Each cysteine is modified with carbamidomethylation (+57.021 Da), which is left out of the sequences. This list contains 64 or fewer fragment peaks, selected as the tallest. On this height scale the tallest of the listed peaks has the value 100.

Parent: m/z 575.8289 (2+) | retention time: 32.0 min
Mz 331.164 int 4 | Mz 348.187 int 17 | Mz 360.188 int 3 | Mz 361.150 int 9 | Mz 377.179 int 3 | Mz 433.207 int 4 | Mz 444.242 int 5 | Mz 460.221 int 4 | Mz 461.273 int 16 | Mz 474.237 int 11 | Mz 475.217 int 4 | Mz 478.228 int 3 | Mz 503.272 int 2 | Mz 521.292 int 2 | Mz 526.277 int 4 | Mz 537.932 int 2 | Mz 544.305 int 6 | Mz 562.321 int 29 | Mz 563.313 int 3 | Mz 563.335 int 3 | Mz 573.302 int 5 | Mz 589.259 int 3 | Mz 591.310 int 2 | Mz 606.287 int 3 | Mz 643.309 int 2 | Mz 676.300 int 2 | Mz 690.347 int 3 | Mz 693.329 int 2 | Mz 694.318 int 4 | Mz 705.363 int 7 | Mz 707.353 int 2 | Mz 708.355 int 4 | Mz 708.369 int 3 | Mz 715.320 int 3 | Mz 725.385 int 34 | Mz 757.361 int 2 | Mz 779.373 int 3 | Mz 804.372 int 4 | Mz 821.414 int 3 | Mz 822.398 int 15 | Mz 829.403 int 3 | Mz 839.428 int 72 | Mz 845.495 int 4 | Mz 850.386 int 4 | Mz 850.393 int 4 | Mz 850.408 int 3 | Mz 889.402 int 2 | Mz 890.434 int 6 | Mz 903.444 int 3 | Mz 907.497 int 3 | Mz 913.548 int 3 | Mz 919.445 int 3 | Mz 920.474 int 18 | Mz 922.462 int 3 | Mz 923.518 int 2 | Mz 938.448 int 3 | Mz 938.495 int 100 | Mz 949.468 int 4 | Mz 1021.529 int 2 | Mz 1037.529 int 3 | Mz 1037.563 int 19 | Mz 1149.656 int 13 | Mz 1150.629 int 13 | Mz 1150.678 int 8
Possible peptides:
#1 IVVNYTLNSK	99%
Modifications: none
Formula: C52H87N13O16
Calculated monoisotopic mass: 1149.6394 Da
Precursor error: +3.4 ppm
Marked peaks: 348.19 is y3, 461.27 is y4, 562.32 is y5, 725.39 is y6, 839.43 is y7, 938.50 is y8, 1037.56 is y9, 331.16 is y3-NH3, 444.24 is y4-NH3, 544.31 is y5-H2O, 708.36 is y6-NH3, 821.41 is y7-H2O, 822.40 is y7-NH3, 478.23 is internal-VNYT

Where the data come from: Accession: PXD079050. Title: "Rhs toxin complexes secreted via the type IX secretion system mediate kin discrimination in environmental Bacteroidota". Sample: Chryseobacterium nematophagum. Conditions of this sample: material: culture supernatant (secreted proteins); time: overnight culture; extract: TCA precipitation. enzyme=trypsin. Instrument of acquisition: timsTOF HT.